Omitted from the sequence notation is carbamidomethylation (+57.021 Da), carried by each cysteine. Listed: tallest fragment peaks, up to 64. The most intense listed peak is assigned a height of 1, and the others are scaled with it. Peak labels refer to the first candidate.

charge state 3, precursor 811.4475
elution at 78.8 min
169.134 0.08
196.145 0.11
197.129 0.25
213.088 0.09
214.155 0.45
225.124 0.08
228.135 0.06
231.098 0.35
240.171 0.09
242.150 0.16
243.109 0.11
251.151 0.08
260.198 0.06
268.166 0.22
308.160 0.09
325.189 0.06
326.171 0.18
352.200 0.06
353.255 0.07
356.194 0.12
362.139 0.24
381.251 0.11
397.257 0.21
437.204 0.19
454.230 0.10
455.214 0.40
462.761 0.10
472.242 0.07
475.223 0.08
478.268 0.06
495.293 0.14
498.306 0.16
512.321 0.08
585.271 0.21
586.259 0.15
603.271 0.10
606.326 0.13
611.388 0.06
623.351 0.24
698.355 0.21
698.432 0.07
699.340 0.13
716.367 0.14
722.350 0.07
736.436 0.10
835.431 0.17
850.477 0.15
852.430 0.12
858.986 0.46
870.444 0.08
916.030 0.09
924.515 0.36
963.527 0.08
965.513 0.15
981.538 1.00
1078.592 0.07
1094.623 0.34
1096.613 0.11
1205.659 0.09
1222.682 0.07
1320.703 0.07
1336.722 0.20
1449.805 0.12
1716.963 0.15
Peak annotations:
260.198: y2
397.257: y3
498.306: y4
611.388: y5
924.515: y8
462.761: y8^2
981.538: y9
1094.623: y10
1222.682: y11
1336.722: y12
1449.805: y13
1716.963: y16
858.986: y16^2
242.150: b2
472.242: b4
716.367: b6
870.444: b8
1096.613: b10
963.527: y9-18
1205.659: y11-17
850.477: y16-17^2
225.124: b2-17
325.189: b3-18
326.171: b3-17
454.230: b4-18
455.214: b4-17
585.271: b5-18
586.259: b5-17
698.355: b6-18
699.340: b6-17
852.430: b8-18
965.513: b9-18
1078.592: b10-18
1320.703: b12-18
214.155: a2
213.088: TE-18 internal
228.135: LN internal
231.098: TE internal
243.109: NQ internal
251.151: HL internal
268.166: LPG internal
352.200: LTH internal
356.194: LNQ internal
362.139: TEM internal
381.251: LPGI internal
475.223: ITEM internal
495.293: PGILN internal
623.351: PGILNQ internal
Peptide: QITEMLPGILNQLGPESLTHLK
Match probability: 99%
Elemental formula: C108H182N28O33S | Mass error: +2.5 ppm

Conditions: Digestion: trypsin. Precursor fragmentation: HCD.